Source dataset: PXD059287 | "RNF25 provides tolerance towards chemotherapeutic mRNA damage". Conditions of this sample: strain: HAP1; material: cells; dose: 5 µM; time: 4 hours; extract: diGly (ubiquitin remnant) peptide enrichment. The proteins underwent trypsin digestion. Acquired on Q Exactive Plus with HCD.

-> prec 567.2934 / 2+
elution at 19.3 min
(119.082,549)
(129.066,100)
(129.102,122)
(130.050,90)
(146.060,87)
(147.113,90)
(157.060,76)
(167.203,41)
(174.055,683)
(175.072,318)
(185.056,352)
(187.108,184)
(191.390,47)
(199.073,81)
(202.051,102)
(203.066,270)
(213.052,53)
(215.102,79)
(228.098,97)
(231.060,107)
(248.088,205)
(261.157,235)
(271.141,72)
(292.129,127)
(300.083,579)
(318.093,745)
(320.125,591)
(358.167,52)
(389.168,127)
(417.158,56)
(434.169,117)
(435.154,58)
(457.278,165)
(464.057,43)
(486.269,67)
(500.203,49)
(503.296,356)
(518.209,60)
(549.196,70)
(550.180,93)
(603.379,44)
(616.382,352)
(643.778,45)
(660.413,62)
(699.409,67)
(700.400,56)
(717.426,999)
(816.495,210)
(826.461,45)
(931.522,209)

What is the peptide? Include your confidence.
DSDVTLK[GG]NK - high, 99%

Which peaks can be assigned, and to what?
129.102 -> y1-H2O, 147.113 -> y1, 175.072 -> a2, 185.056 -> b2-H2O, 187.108 -> internal DV-CO, 203.066 -> b2, 215.102 -> internal DV, 261.157 -> y2, 300.083 -> b3-H2O, 318.093 -> b3, 389.168 -> a4, 417.158 -> b4, 457.278 -> internal TLK[GG], 486.269 -> y3-NH3, 500.203 -> b5-H2O, 503.296 -> y3, 518.209 -> b5, 616.382 -> y4, 699.409 -> y5-H2O, 700.400 -> y5-NH3, 717.426 -> y5, 816.495 -> y6, 931.522 -> y7

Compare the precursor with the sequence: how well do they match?
m/z (calc) = 567.2935; error = -0.1 ppm.

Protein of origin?
Histone-lysine N-methyltransferase EHMT1 (EHMT1, Q9H9B1), residues 962 to 970.